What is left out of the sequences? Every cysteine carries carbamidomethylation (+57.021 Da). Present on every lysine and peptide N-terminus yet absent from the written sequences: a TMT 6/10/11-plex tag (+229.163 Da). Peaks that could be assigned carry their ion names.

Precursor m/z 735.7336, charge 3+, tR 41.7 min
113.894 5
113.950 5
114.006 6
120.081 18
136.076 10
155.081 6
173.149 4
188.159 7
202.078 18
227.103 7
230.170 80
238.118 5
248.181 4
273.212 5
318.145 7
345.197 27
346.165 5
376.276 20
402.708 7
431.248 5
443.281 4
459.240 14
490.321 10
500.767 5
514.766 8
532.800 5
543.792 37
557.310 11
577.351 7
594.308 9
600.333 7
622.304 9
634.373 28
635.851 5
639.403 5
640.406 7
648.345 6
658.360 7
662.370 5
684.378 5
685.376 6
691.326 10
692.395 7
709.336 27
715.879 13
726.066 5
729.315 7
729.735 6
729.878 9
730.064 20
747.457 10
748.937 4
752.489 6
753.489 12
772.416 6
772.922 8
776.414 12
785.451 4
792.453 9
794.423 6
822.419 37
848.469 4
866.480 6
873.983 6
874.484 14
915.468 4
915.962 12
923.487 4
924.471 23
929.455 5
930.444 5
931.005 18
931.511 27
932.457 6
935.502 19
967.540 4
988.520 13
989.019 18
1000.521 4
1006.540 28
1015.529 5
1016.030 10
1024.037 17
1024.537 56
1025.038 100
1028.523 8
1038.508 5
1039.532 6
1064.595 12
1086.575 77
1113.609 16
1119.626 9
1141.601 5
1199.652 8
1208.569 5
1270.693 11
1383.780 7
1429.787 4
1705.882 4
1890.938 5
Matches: unassigned
Measured neutral mass: 2204.179 Da

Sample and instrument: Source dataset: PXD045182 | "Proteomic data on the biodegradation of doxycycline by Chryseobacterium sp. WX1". The sample under study is from Chryseobacterium sp. P567. Recorded for this sample: strain: WX1; material: cells; time: 24 h; medium: doxycycline degradation medium. Digestion of the proteins employed trypsin. Fragmentation was carried out by HCD, with Orbitrap Exploris 480 as the instrument.